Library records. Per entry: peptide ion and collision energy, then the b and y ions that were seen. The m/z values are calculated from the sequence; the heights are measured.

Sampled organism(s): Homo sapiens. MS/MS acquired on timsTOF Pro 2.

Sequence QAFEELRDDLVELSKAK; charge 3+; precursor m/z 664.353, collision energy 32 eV
• 347.171 — 78 "b3"
• 387.740 — 49 "y7 2+"
• 433.277 — 45 "y4"
• 444.282 — 60 "y8 2+"
• 546.361 — 15 "y5"
• 609.293 — 62 "b10 2+"
• 637.359 — 62 "y11 2+"
• 675.404 — 90 "y6"
• 693.901 — 100 "y12 2+"
• 758.422 — 53 "y13 2+"
• 774.472 — 25 "y7"
• 822.944 — 85 "y14 2+"
• 887.556 — 22 "y8"
• 896.478 — 36 "y15 2+"
• 931.997 — 7 "y16 2+"
• 1217.580 — 25 "b10"

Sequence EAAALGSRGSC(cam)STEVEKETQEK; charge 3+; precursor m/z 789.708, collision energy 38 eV
• 201.087 — 32 "b2"
• 272.124 — 36 "b3"
• 343.161 — 13 "b4"
• 381.703 — 45 "y6 2+"
• 404.214 — 28 "y3"
• 446.225 — 29 "y7 2+"
• 456.245 — 58 "b5"
• 495.759 — 39 "y8 2+"
• 505.262 — 32 "y4"
• 560.280 — 38 "y9 2+"
• 574.262 — 28 "b12 2+"
• 600.299 — 24 "b7"
• 610.804 — 33 "y10 2+"
• 624.786 — 24 "b13 2+"
• 634.304 — 37 "y5"
• 654.320 — 37 "y11 2+"
• 689.307 — 36 "b14 2+"
• 738.841 — 34 "b15 2+"
• 756.400 — 18 "b8"
• 762.399 — 26 "y6"
• 777.851 — 42 "y13 2+"
• 803.362 — 20 "b16 2+"
• 806.362 — 12 "y14 2+"
• 813.421 — 24 "b9"
• 884.413 — 26 "y15 2+"
• 891.442 — 25 "y7"
• 900.453 — 16 "b10"
• 927.929 — 39 "y16 2+"
• 931.931 — 31 "b18 2+"
• 956.439 — 100 "y17 2+"
• 982.455 — 26 "b19 2+"
• 990.510 — 35 "y8"
• 1012.981 — 62 "y18 2+"
• 1046.484 — 28 "b20 2+"
• 1048.500 — 53 "y19 2+"
• 1060.484 — 26 "b11"
• 1084.018 — 40 "y20 2+"
• 1111.005 — 44 "b21 2+"
• 1119.537 — 42 "y21 2+"
• 1119.553 — 19 "y9"
• 1147.516 — 18 "b12"
• 1220.600 — 16 "y10"
• 1307.633 — 21 "y11"
• 1377.606 — 23 "b14"
• 1476.675 — 35 "b15"

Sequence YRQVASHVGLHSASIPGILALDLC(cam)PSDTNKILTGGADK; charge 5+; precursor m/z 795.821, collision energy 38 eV
• 262.140 — 38 "y2"
• 390.198 — 57 "y4"
• 447.220 — 65 "y5"
• 471.251 — 61 "b8 2+"
• 548.267 — 44 "y6"
• 624.833 — 41 "b11 2+"
• 660.344 — 35 "y13 2+"
• 661.352 — 85 "y7"
• 703.868 — 35 "b13 2+"
• 708.870 — 100 "y14 2+"
• 747.384 — 66 "b14 2+"
• 774.436 — 35 "y8"
• 788.885 — 48 "y15 2+"
• 803.926 — 47 "b15 2+"
• 842.427 — 23 "b7"
• 845.427 — 48 "y16 2+"
• 880.963 — 48 "b17 2+"
• 902.531 — 25 "y9"
• 902.941 — 42 "y17 2+"
• 937.505 — 40 "b18 2+"
• 959.483 — 53 "y18 2+"
• 994.047 — 40 "b19 2+"
• 995.002 — 38 "y19 2+"
• 1016.573 — 32 "y10"
• 1029.566 — 43 "b20 2+"
• 1051.544 — 52 "y20 2+"
• 1111.601 — 27 "b10"
• 1117.621 — 18 "y11"
• 1136.596 — 31 "y22 2+"
• 1143.621 — 41 "b22 2+"
• 1185.123 — 47 "y23 2+"
• 1248.660 — 28 "b11"
• 1319.680 — 17 "y13"
• 1416.733 — 17 "y14"

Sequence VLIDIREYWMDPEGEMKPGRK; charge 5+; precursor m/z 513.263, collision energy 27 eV
• 451.747 — 89 "y8 2+"
• 457.288 — 52 "y4"
• 516.269 — 100 "y9 2+"
• 564.795 — 59 "y10 2+"
• 594.824 — 71 "b9 2+"
• 622.309 — 66 "y11 2+"
• 660.344 — 76 "b10 2+"
• 716.424 — 28 "y6"
• 902.488 — 56 "y8"
• 1002.562 — 28 "b8"
• 1031.530 — 34 "y9"
• 1188.641 — 30 "b9"
• 1434.709 — 36 "b11"

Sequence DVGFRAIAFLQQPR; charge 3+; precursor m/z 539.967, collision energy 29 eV
• 215.103 — 32 "b2"
• 272.172 — 19 "y2"
• 394.724 — 34 "y6 2+"
• 400.230 — 57 "y3"
• 415.730 — 30 "b8 2+"
• 489.264 — 22 "b9 2+"
• 528.289 — 88 "y4"
• 575.294 — 31 "b5"
• 600.354 — 20 "y10 2+"
• 641.373 — 22 "y5"
• 646.331 — 24 "b6"
• 673.864 — 25 "b12 2+"
• 673.888 — 19 "y11 2+"
• 702.399 — 100 "y12 2+"
• 759.415 — 22 "b7"
• 788.441 — 12 "y6"
• 830.452 — 49 "b8"
• 859.478 — 37 "y7"
• 977.520 — 31 "b9"
• 1090.604 — 14 "b10"

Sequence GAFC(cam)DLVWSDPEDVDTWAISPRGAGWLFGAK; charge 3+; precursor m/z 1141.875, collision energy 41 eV
• 763.344 — 51 "b7"
• 949.424 — 8 "b8"
• 1137.071 — 65 "y21 2+"
• 1151.483 — 47 "b10"
• 1194.585 — 70 "y22 2+"
• 1238.101 — 100 "y23 2+"
• 1331.140 — 73 "y24 2+"
• 1380.674 — 51 "y25 2+"
• 1430.790 — 60 "y14"

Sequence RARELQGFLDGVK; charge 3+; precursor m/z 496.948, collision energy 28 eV
• 303.203 — 12 "y3"
• 384.247 — 9 "b3"
• 406.230 — 10 "b7 2+"
• 479.764 — 31 "b8 2+"
• 513.289 — 22 "b4"
• 531.314 — 16 "y5"
• 536.307 — 5 "b9 2+"
• 593.820 — 52 "b10 2+"
• 622.331 — 100 "b11 2+"
• 626.373 — 6 "b5"
• 671.865 — 38 "b12 2+"
• 735.404 — 16 "y7"
• 811.453 — 5 "b7"
• 1071.606 — 12 "b9"

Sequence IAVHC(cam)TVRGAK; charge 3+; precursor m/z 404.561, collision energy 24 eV
• 396.213 — 100 "y7 2+"
• 421.256 — 45 "b4"
• 431.272 — 85 "y4"
• 464.743 — 66 "y8 2+"
• 514.277 — 63 "y9 2+"
• 530.341 — 30 "y5"
• 549.795 — 93 "y10 2+"
• 631.389 — 46 "y6"
• 791.419 — 51 "y7"
• 928.478 — 29 "y8"

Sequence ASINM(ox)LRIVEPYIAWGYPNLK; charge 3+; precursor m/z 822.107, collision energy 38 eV
• 439.232 — 28 "y7 2+"
• 458.258 — 39 "b8 2+"
• 471.293 — 21 "y4"
• 507.792 — 38 "b9 2+"
• 531.293 — 41 "y9 2+"
• 572.313 — 30 "b10 2+"
• 620.840 — 19 "b11 2+"
• 634.356 — 34 "y5"
• 646.323 — 40 "b6"
• 661.351 — 52 "y11 2+"
• 691.377 — 30 "y6"
• 702.371 — 42 "b12 2+"
• 758.913 — 28 "b13 2+"
• 794.432 — 47 "b14 2+"
• 802.424 — 19 "b7"
• 877.457 — 100 "y7"
• 887.471 — 32 "b15 2+"
• 909.999 — 32 "y15 2+"
• 915.508 — 21 "b8"
• 915.982 — 29 "b16 2+"
• 948.494 — 51 "y8"
• 966.541 — 21 "y16 2+"
• 1014.576 — 18 "b9"
• 1061.578 — 19 "y9"
• 1097.080 — 24 "y18 2+"
• 1103.062 — 17 "b19 2+"
• 1143.619 — 33 "b10"
• 1197.138 — 18 "y20 2+"
• 1321.694 — 25 "y11"
• 1403.735 — 14 "b12"
• 1516.819 — 12 "b13"
• 1587.856 — 10 "b14"

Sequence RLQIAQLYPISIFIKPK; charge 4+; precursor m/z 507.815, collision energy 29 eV
• 244.166 — 72 "y2"
• 398.251 — 64 "b3"
• 412.261 — 34 "b7 2+"
• 473.310 — 65 "y8 2+"
• 511.335 — 56 "b4"
• 521.837 — 100 "y9 2+"
• 582.372 — 59 "b5"
• 603.368 — 75 "y10 2+"
• 710.431 — 33 "b6"
• 745.497 — 89 "y6"
• 823.515 — 92 "b7"
• 832.529 — 74 "y7"
• 986.578 — 64 "b8"
• 1042.666 — 51 "y9"

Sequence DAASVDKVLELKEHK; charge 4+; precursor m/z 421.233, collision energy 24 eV
• 327.700 — 56 "y5 2+"
• 413.214 — 45 "y3"
• 541.309 — 21 "y4"
• 562.345 — 100 "y9 2+"
• 619.859 — 62 "y10 2+"
• 669.393 — 52 "y11 2+"
• 712.909 — 62 "y12 2+"
• 748.428 — 62 "y13 2+"
• 783.436 — 35 "y6"
• 786.399 — 39 "b8"
• 896.520 — 23 "y7"
• 995.588 — 38 "y8"

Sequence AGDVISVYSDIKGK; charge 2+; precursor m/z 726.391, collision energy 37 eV
• 244.093 — 14 "b3"
• 332.229 — 48 "y3"
• 343.161 — 47 "b4"
• 445.313 — 41 "y4"
• 456.245 — 27 "b5"
• 543.277 — 33 "b6"
• 560.340 — 25 "y5"
• 642.346 — 18 "b7"
• 647.372 — 38 "y6"
• 805.409 — 22 "b8"
• 810.436 — 38 "y7"
• 909.504 — 28 "y8"
• 996.536 — 100 "y9"
• 1007.468 — 26 "b10"
• 1109.620 — 18 "y10"
• 1120.552 — 35 "b11"
• 1208.688 — 27 "y11"
• 1248.647 — 8 "b12"

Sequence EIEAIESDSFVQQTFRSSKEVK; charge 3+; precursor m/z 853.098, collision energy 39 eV
• 243.134 — 73 "b2"
• 372.177 — 52 "b3"
• 375.224 — 61 "y3"
• 443.214 — 95 "b4"
• 541.304 — 100 "y9 2+"
• 556.298 — 61 "b5"
• 685.340 — 5 "b6"
• 936.976 — 22 "y16 2+"
• 1001.497 — 90 "y17 2+"
• 1058.039 — 72 "y18 2+"
• 1093.558 — 61 "y19 2+"
• 1158.079 — 43 "y20 2+"

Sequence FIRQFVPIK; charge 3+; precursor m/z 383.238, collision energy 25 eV
• 260.197 — 72 "y2"
• 273.163 — 100 "b4 2+"
• 302.197 — 54 "y5 2+"
• 357.250 — 90 "y3"
• 417.261 — 77 "b3"
• 444.277 — 73 "y7 2+"
• 456.318 — 70 "y4"
• 500.819 — 44 "y8 2+"
• 501.300 — 31 "b8 2+"
• 545.319 — 72 "b4"
• 692.388 — 74 "b5"
• 791.456 — 32 "b6"